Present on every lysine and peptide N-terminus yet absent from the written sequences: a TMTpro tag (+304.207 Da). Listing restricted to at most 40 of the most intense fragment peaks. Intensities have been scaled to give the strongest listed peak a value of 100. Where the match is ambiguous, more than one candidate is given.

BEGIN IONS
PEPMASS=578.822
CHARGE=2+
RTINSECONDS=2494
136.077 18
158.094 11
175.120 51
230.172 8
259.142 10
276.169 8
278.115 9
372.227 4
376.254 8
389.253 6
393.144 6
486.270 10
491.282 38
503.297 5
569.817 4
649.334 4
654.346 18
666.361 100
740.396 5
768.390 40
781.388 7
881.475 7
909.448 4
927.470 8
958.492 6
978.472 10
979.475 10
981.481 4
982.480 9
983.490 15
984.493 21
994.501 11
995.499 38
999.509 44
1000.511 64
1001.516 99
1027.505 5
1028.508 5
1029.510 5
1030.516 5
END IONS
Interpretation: ADYNLTR
Confidence in the match: high
Mods: only the fixed ones
Molecular formula: C44[13C]7H82N12[15N]2O16
Calculated mass: 1155.6209 Da
Cleavages seen: 6 of 6
Source protein: Valine--tRNA ligase (Vars1, Q9Z1Q9)
Precursor neutral mass: 1155.629 Da
Fragment ions:
175.120 → y1
276.169 → y2
389.253 → y3
503.297 → y4
666.361 → y5
781.388 → y6
376.254 → b1
491.282 → b2
654.346 → b3
768.390 → b4
881.475 → b5
158.094 → y1-NH3
259.142 → y2-NH3
372.227 → y3-NH3
486.270 → y4-NH3
649.334 → y5-NH3
740.396 → a4
569.817 → p-H2O++
278.115 → int YN
393.144 → int DYN
136.077 → immonium Y

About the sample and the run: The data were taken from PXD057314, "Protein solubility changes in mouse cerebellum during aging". The sample analysed here came from Mus musculus. Tissue fractions separated on short gels, in-gel trypsin digestion, TMT 18-plex labelling, pooling, basic pH RP offline fractionation, then nano C18 RP LC-MS/MS (90 min) on Orbitrap Exploris 480 in data-dependent HCD mode. Digestion protease: trypsin. Instrument = Orbitrap Exploris 480; fragmentation = HCD.